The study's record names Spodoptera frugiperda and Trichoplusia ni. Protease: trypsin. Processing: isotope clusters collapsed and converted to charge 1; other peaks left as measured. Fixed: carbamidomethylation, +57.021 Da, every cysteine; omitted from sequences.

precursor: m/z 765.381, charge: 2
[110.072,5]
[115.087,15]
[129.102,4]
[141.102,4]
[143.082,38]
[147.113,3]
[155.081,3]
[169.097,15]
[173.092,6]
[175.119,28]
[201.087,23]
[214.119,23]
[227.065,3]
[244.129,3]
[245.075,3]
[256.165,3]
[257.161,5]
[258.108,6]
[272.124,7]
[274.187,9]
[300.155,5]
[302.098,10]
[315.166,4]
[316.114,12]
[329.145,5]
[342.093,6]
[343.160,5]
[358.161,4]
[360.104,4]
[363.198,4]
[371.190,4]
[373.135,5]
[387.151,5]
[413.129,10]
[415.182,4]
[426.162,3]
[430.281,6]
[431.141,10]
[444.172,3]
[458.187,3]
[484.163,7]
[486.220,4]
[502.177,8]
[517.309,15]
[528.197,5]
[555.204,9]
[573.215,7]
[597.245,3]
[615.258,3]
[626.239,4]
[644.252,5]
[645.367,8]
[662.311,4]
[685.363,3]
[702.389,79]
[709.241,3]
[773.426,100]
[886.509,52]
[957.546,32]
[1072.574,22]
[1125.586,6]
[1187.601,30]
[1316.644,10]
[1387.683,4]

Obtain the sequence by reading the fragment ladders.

The precursor ion at m/z 765.381 carries charge 2+, so its neutral mass is 1528.747 Da.

y series from the C-terminal end, starting value H2O + H+ (19.018):
y1 175.119: +156.101 = R
y2 274.187: +99.068 = V
y? 430.281: +156.094 = a gap that fits R, or G + V (order open)
y? 517.309: +87.028 = S
y? 645.367: +128.058 = Q
y? 702.389: +57.022 = G
y? 773.426: +71.037 = A
y? 886.509: +113.083 = L/I
y? 957.546: +71.037 = A
y? 1072.574: +115.028 = D
y? 1187.601: +115.027 = D
y? 1316.644: +129.043 = E
y? 1387.683: +71.039 = A
Mass difference, last y ion to MH+: 142.07 = tentatively A + A

b series from the N-terminal end, starting value H+ (1.007):
b2 143.082: +142.075 = tentatively A + A
b3 214.119: +71.037 = A
b4 343.160: +129.041 = E
b5 458.187: +115.027 = D
b6 573.215: +115.028 = D
b7 644.252: +71.037 = A

Result: [142.075]AEDDALAGQS[156.094]VR, incomplete where a mass is shown. Mass does not tell L from I, so L stands for either.

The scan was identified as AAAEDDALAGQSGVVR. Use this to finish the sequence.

142.075: AA, 142.074 by calculation
156.094: GV, 156.090 by calculation
Whole peptide: calculated 1528.748 Da, measured 1528.747.

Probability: 99%
Annotation:
175.12,y1 +R
274.19,y2 +V
430.28,y4 +GV
517.31,y5 +S
645.37,y6 +Q
702.39,y7 +G
773.43,y8 +A
886.51,y9 +L
957.55,y10 +A
1072.57,y11 +D
1187.60,y12 +D
1316.64,y13 +E
1387.68,y14 +A
143.08,b2 +AA
214.12,b3 +A
343.16,b4 +E
458.19,b5 +D
573.22,b6 +D
644.25,b7 +A
257.16,y2-NH3
685.36,y7-NH3
555.20,b6-H2O
626.24,b7-H2O
115.09,a2
315.17,a4
173.09,internal AE-CO
201.09,internal AE
227.07,internal ED-H2O
244.13,internal SGV
245.08,internal ED
256.17,internal ALA
272.12,internal AAE
300.16,internal DAL
302.10,internal DDA
316.11,internal AED
342.09,internal EDD-H2O
360.10,internal EDD
371.19,internal DALA
387.15,internal AAED
415.18,internal DDAL
431.14,internal AEDD